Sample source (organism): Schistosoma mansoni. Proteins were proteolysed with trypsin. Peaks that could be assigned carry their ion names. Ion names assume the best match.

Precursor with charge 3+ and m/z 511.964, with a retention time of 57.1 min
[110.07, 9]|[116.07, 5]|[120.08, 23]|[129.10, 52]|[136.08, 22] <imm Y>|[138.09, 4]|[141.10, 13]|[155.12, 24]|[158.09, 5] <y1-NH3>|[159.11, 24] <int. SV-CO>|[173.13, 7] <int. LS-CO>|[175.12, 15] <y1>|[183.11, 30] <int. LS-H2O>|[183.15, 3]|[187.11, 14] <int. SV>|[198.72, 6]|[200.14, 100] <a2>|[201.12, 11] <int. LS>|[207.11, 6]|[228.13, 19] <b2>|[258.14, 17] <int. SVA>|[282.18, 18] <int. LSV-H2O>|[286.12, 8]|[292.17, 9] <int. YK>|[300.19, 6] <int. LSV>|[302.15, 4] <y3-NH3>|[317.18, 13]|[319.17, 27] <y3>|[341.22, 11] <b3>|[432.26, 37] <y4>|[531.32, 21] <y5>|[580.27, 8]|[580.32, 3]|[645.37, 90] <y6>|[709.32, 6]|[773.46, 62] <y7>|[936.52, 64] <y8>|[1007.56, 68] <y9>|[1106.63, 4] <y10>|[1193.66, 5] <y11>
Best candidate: NLLSVAYKNVIGSR
Est. probability: 99%
Mods: none
Elemental formula: C68H116N20O20
Theoretical neutral mass: 1532.8675 Da
Backbone bonds with an ion: 11 of 13
Source protein: 14-3-3 epsilon (Q9U491)
Position in protein: 43-56
Protein's organism: Schistosoma mansoni
Observed mass: 1532.870 Da